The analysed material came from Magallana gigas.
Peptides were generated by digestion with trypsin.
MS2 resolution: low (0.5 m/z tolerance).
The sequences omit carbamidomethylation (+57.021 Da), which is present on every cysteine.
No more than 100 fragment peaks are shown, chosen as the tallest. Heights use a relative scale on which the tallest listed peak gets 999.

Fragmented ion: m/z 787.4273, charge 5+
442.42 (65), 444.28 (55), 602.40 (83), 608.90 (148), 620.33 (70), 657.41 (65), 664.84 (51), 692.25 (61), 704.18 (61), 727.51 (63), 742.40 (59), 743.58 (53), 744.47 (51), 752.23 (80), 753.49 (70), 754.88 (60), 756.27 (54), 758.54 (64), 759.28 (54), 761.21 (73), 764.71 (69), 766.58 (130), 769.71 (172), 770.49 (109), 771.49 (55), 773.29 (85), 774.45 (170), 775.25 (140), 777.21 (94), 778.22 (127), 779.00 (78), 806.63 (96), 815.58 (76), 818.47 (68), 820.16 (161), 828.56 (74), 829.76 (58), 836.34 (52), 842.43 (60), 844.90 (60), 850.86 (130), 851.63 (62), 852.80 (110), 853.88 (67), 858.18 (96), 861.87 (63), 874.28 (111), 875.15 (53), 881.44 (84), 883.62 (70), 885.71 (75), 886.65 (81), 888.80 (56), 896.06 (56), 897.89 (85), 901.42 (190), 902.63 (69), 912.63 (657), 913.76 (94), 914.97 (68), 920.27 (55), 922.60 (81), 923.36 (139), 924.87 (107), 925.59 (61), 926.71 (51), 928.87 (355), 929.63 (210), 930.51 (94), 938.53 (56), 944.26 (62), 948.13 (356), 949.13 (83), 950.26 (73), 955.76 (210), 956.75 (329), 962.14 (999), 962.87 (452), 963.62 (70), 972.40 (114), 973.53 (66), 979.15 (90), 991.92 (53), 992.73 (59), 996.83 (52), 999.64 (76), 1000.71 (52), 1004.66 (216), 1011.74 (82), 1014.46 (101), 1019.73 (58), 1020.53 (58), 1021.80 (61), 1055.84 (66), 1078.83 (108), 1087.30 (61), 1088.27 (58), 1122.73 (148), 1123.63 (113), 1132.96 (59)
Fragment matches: y17^2+ or y27^3+ = 912.63, y18^2+ = 948.13, y19^2+ = 1004.66, y29^3+ = 979.15, b9 = 999.64, b6 = 657.41, b9 isotope = 1000.71
Peptide: NTTQLVLTQAEIAVEGSGLLAPQTIDISSPIKPGDEVK
Match confidence: high
Close rivals: nothing close
Modifications: none
Calculated mass: 3932.0994 Da
Error: +0.2 ppm
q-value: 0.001
Stretches of unproven order: N1-V6, L7-Q9, A10-L19, A21-K38